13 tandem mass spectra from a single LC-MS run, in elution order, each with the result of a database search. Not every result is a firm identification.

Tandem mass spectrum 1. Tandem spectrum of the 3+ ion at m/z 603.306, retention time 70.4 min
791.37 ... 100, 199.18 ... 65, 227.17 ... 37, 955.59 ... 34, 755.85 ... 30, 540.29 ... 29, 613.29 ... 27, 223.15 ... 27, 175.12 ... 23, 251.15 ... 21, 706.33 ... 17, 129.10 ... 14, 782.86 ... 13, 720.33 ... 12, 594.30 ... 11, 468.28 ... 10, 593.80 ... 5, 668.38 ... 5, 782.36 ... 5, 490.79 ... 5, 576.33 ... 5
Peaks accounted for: [(175.12, "y1"), (199.18, "a2"), (227.17, "b2"), (468.28, "y3"), (613.29, "y10++"), (720.33, "y12++"), (755.85, "y13++"), (782.36, "y14-H2O++"), (782.86, "y14-NH3++"), (791.37, "y14++")]
Candidate: ILAAVDVGNQDEDHRR
ID confidence: good, 90%
Matched intensity: 65%

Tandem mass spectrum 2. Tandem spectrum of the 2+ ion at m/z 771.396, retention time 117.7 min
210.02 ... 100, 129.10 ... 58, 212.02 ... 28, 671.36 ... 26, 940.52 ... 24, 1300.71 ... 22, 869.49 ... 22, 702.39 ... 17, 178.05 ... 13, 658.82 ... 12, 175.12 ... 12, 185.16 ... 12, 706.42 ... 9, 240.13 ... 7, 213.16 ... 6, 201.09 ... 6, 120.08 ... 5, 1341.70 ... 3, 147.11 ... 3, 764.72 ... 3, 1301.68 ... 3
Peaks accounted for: [(120.08, "F immonium"), (175.12, "y1"), (201.09, "b2"), (671.36, "y12++"), (706.42, "y6"), (869.49, "y7"), (940.52, "y8"), (1341.70, "y12")]
Candidate: AETGDKAYTFIAVR
ID confidence: good, 90%
Matched intensity: 27%

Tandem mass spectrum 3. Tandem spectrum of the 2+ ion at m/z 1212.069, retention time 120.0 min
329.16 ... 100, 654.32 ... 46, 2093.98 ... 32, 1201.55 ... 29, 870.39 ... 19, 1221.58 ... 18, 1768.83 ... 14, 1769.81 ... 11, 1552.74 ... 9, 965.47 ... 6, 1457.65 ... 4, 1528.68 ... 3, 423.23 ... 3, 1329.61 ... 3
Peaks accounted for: [(329.16, "b3"), (423.23, "y3"), (654.32, "b6"), (870.39, "b8"), (965.47, "y8"), (1201.55, "b11"), (1221.58, "y11"), (1329.61, "b13"), (1552.74, "y14"), (1768.83, "y16"), (2093.98, "y19")]
Candidate: RGDPLDTDTMVGAQASQQQFEK via the M+1 peak
ID confidence: good, 90%
Matched intensity: 94%

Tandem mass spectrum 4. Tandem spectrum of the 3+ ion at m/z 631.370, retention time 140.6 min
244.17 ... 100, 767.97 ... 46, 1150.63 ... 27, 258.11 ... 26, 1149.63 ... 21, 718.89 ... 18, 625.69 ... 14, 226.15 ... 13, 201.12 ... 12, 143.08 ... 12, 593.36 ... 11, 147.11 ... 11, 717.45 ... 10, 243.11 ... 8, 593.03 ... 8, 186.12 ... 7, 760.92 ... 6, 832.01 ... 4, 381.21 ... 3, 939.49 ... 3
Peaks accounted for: [(147.11, "y1"), (201.12, "internal TV"), (226.15, "y2-H2O"), (244.17, "y2"), (593.03, "y16+++"), (593.36, "y16+++ isotope"), (625.69, "precursor-NH3+++"), (717.45, "y13++"), (718.89, "b13++"), (767.97, "y14++"), (832.01, "y15++")]
Candidate: DNKTVRPLNIEVGVLPK
ID confidence: good, 90%
Matched intensity: 68%
Another precursor seems to contribute: AADINQKPIGTGPFVFSK/3 at m/z 630.68, with b2 143.08, b3 258.11, y3 381.21, y9 939.49, y11 1149.63

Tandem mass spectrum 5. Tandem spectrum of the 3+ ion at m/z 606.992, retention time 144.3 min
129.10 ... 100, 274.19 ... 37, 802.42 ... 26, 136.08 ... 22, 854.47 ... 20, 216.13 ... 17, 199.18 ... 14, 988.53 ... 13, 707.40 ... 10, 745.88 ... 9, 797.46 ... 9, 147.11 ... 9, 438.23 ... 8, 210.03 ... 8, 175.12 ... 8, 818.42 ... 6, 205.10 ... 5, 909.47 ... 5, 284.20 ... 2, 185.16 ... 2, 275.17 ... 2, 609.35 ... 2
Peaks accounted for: [(129.10, "y1-H2O"), (136.08, "Y immonium"), (147.11, "y1"), (216.13, "b2"), (275.17, "y3"), (438.23, "y4"), (707.40, "y7"), (745.88, "y13++"), (802.42, "y14++"), (854.47, "y8")]
Candidate: SKIDEYTKFVGIYGAK
ID confidence: good, 90%
Matched intensity: 67%

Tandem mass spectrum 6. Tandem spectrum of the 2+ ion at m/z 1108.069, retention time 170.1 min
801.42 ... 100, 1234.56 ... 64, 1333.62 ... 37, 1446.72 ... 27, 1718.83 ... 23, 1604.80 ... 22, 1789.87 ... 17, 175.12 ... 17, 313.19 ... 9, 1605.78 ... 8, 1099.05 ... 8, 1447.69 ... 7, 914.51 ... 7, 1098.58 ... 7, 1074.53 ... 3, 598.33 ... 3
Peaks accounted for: [(175.12, "y1"), (313.19, "b4"), (801.42, "y8"), (914.51, "y9"), (1074.53, "y10"), (1234.56, "y11"), (1333.62, "y12"), (1446.72, "y13"), (1718.83, "y16"), (1789.87, "y17")]
Candidate: ALAGLANGTLVC(+57.02)C(+57.02)LPGSTNAVR
ID confidence: firm, 99%
Matched intensity: 85%

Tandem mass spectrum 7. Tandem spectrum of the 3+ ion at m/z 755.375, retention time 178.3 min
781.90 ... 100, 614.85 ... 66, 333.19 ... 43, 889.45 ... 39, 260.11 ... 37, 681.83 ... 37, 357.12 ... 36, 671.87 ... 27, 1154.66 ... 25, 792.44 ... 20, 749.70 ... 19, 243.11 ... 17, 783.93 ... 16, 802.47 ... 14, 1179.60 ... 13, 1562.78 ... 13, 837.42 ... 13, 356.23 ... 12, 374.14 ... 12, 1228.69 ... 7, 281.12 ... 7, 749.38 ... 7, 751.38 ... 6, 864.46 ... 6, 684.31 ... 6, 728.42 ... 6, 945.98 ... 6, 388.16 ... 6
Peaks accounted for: [(243.11, "b2"), (333.19, "y2"), (357.12, "b3-NH3"), (374.14, "b3"), (684.31, "b6-H2O"), (751.38, "y5"), (781.90, "y13++"), (864.46, "y6"), (889.45, "y15++"), (945.98, "y16++"), (1179.60, "y9"), (1562.78, "y13")]
Candidate: QNMISQPSQASEVIFRDWK
ID confidence: good, 90%
Matched intensity: 48%

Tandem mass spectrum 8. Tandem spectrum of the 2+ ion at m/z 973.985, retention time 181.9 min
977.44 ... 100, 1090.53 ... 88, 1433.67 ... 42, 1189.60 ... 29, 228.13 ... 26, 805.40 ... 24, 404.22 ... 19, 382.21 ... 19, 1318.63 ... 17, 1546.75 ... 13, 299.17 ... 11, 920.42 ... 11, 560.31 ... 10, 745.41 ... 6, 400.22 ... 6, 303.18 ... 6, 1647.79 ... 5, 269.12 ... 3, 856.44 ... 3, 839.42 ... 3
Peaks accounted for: [(228.13, "b2"), (299.17, "b3"), (303.18, "y3"), (382.21, "b4-H2O"), (400.22, "b4"), (404.22, "y4"), (560.31, "y6"), (805.40, "y8"), (839.42, "b8-NH3"), (856.44, "b8"), (920.42, "y9"), (977.44, "y10"), (1090.53, "y11"), (1189.60, "y12"), (1318.63, "y13"), (1433.67, "y14"), (1546.75, "y15"), (1647.79, "y16")]
Candidate: LNATLDEVLGDNMGVTGAR via the M+1 peak
ID confidence: good, 90%
Matched intensity: 98%

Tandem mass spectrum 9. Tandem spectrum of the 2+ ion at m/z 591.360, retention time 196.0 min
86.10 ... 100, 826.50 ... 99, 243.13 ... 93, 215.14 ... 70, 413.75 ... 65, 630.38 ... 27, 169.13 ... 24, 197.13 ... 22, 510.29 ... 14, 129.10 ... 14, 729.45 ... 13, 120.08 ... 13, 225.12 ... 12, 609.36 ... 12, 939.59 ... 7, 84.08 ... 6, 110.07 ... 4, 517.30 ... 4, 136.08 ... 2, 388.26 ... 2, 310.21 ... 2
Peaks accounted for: [(84.08, "K-NH3 immonium"), (86.10, "L/I immonium"), (129.10, "y1-H2O"), (169.13, "internal PV-CO"), (197.13, "internal PV"), (215.14, "a2"), (225.12, "b2-H2O"), (243.13, "b2"), (310.21, "internal LPV"), (388.26, "y4"), (413.75, "y8++"), (510.29, "internal PVLEA"), (517.30, "y5"), (609.36, "internal PVLEAV"), (630.38, "y6"), (729.45, "y7"), (826.50, "y8"), (939.59, "y9")]
Candidate: ELLPVLEAVAK
ID confidence: firm, 99%
Matched intensity: 97%

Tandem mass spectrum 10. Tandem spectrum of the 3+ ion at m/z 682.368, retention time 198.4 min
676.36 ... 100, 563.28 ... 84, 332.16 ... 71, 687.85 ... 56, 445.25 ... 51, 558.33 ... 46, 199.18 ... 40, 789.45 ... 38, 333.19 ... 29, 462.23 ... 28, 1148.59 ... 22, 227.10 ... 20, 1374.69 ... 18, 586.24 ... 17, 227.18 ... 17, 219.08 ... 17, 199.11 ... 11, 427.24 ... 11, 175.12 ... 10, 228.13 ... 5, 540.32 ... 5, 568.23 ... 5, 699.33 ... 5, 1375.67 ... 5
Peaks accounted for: [(175.12, "y1"), (199.11, "internal PE-CO"), (199.18, "a2"), (219.08, "internal SM"), (227.10, "internal PE"), (227.18, "b2"), (332.16, "internal ISM"), (427.24, "b4-H2O"), (445.25, "b4"), (462.23, "y4"), (540.32, "b5-H2O"), (558.33, "b5"), (563.28, "y5"), (586.24, "internal PESGSQ"), (676.36, "y6"), (687.85, "y13++"), (789.45, "y7"), (1148.59, "y11"), (1374.69, "y13")]
Candidate: IISMLIPESGSQILTASER
ID confidence: firm, 99%
Matched intensity: 93%

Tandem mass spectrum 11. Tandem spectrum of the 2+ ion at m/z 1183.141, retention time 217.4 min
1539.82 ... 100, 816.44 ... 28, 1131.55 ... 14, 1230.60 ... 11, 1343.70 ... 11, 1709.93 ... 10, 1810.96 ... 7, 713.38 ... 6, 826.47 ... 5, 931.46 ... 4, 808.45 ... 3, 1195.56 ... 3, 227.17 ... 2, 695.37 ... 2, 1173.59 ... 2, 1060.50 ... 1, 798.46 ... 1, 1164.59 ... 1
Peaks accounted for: [(227.17, "b2"), (695.37, "b7-H2O"), (713.38, "b7"), (808.45, "b8-H2O"), (816.44, "y7"), (826.47, "b8"), (931.46, "y8"), (1060.50, "y9"), (1131.55, "y10"), (1230.60, "y11"), (1343.70, "y12"), (1539.82, "y14"), (1709.93, "y16"), (1810.96, "y17")]
Candidate: LLAQETGLPVIVAEDPLTC(+57.02)VAR
ID confidence: firm, 99%
Matched intensity: 97%

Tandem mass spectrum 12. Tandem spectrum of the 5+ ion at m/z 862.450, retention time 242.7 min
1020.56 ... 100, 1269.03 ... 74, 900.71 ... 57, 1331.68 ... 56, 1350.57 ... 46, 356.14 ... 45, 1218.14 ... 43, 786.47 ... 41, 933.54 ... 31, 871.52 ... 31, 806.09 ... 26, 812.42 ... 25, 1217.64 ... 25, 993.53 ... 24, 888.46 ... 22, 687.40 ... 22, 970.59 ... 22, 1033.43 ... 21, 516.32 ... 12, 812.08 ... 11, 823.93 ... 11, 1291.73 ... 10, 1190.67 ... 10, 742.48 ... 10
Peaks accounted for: [(356.14, "internal EPE"), (687.40, "y6"), (786.47, "y7"), (812.08, "b22+++"), (812.42, "b22+++ isotope"), (823.93, "y15++"), (888.46, "y16++"), (933.54, "y8"), (1020.56, "y9"), (1190.67, "y11"), (1217.64, "b22++"), (1218.14, "b22++ isotope"), (1291.73, "y12"), (1331.68, "b24++")]
Candidate: LKELQAMLGHSVQLHSIGEFSQVEPEETGLSFVENAILK
ID confidence: tentative, 60%
Also possible: something else (tentative, 40%)

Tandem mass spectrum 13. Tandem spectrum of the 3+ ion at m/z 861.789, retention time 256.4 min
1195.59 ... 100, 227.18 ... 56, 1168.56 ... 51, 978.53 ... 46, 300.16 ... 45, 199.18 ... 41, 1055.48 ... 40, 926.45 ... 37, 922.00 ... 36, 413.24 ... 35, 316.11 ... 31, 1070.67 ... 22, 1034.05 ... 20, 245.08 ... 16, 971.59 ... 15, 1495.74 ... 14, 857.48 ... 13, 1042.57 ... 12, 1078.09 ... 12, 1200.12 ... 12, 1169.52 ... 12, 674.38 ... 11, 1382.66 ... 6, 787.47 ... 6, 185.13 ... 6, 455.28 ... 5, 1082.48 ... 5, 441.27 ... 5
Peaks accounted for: [(185.13, "b2"), (300.16, "b3"), (316.11, "internal DEA"), (674.38, "y6"), (787.47, "y7"), (857.48, "y16++"), (922.00, "y17++"), (971.59, "y9"), (978.53, "y18++"), (1034.05, "y19-NH3++"), (1042.57, "y19++"), (1070.67, "y10"), (1078.09, "y20++"), (1200.12, "y22++")]
Candidate: AIDEAQLEESAEQVVALIKAEQAK
ID confidence: good, 90%
Matched intensity: 40%

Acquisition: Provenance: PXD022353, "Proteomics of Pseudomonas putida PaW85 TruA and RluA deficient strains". Taxonomy: Pseudomonas putida KT2440. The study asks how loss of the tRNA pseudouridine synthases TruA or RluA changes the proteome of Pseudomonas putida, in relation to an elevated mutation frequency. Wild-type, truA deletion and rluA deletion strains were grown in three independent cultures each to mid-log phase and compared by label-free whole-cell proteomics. Recorded for this sample: strain: PaW85 (KT2440 isogenic); material: whole cells; genotype: wild type; medium: M9 glucose + casamino acids; time: mid-log phase. Enzyme: trypsin. These spectra were measured on LTQ Orbitrap XL.